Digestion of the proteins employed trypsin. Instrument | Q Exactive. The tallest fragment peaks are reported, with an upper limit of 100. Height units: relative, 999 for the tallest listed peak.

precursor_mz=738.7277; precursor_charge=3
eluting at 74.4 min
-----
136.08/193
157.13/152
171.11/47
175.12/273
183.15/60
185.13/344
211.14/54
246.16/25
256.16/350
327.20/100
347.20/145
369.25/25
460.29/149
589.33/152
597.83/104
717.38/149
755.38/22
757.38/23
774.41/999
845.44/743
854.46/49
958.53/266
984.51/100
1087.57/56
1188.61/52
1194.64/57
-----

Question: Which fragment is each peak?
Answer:
a2 157.13
y1 175.12
b2 185.13
y2 246.16
b3 256.16
int AALA 327.20
y3 347.20
b4 369.25
y4 460.29
y5 589.33
y6 717.38
b8 755.38
y7-NH3 757.38
y7 774.41
y8 845.44
b9 854.46
y9 958.53
y10 1087.57
y11 1188.61

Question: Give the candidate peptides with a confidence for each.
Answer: LAALAAEDVTATELAGQEITAR (0.99)

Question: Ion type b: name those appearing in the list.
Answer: b2, b3, b4, b8 and b9.

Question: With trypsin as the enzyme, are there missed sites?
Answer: No, none.

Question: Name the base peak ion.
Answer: The ion y7 accounts for m/z 774.41: the last 7 residues (GQEITAR), charge 1+.

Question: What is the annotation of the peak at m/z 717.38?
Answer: m/z: 717.38 | Ion: y6 | Description: the last 6 residues (QEITAR), charge 1+